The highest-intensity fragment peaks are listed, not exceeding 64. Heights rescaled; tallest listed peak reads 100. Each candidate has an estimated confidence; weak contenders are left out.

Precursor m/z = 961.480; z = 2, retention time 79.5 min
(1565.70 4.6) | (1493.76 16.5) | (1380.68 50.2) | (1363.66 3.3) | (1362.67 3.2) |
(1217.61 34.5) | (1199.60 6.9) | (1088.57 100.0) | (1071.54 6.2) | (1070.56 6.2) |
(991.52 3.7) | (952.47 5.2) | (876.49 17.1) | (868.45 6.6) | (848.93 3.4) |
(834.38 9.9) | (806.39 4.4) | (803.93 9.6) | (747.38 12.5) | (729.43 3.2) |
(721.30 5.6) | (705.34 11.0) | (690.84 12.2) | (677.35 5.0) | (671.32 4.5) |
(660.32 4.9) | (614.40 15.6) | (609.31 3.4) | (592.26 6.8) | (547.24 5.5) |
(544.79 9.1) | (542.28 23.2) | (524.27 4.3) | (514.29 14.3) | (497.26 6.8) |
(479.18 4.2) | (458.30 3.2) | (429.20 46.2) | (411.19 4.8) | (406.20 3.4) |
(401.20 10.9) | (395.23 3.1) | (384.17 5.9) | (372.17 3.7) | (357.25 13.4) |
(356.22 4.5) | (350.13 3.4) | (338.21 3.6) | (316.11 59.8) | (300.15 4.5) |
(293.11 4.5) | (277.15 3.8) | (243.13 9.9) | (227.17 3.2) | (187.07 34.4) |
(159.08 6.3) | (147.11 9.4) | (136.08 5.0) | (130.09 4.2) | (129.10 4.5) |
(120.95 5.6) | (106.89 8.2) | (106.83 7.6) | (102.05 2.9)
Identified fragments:
* 147.11 = y1
* 357.25 = y3
* 458.30 = y4
* 614.40 = y5
* 729.43 = y6
* 876.49 = y7
* 991.52 = y8
* 1088.57 = y9
* 544.79 = y9++
* 1217.61 = y10
* 609.31 = y10++
* 1380.68 = y11
* 690.84 = y11++
* 1493.76 = y12
* 747.38 = y12++
* 803.93 = y13++
* 868.45 = y14++
* 187.07 = b2
* 316.11 = b3
* 429.20 = b4
* 542.28 = b5
* 705.34 = b6
* 834.38 = b7
* 1565.70 = b13
* 129.10 = y1-H2O
* 130.09 = y1-NH3
* 1070.56 = y9-H2O
* 1071.54 = y9-NH3
* 1199.60 = y10-H2O
* 1362.67 = y11-H2O
* 1363.66 = y11-NH3
* 411.19 = b4-H2O
* 524.27 = b5-H2O
* 159.08 = a2
* 401.20 = a4
* 514.29 = a5
* 806.39 = a7
* 952.47 = parent-H2O++
* 227.17 = int(LL)
* 243.13 = int(EL)
* 277.15 = int(LY)
* 293.11 = int(YE)
* 338.21 = int(ELL-H2O)
* 356.22 = int(ELL)
* 372.17 = int(EEL)
* 406.20 = int(LYE)
* 102.05 = immonium E
* 136.08 = immonium Y
Match: GEELLYEPDFDRTPLK (prob. 99%)
Molecular formula: C87H132N20O29; Calculated mass: 1920.9469 Da; Source protein: Uncharacterized protein (AXG93_2587s1150, A0A176WQK5); Location: 189-204

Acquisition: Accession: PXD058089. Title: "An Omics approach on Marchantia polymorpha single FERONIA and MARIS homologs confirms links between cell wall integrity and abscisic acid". The sample is from Marchantia polymorpha. The sample: run type: fraction series; material: thallus with rhizoids; pooled conditions: Tak-1, Tak-2, Mpfer-1, Mpmri-1; extract: strong cation exchange fractionation; fraction: SCX fraction 7. Peptides were generated by digestion with trypsin. Instrument used: Q Exactive Plus. Fragmentation used: HCD.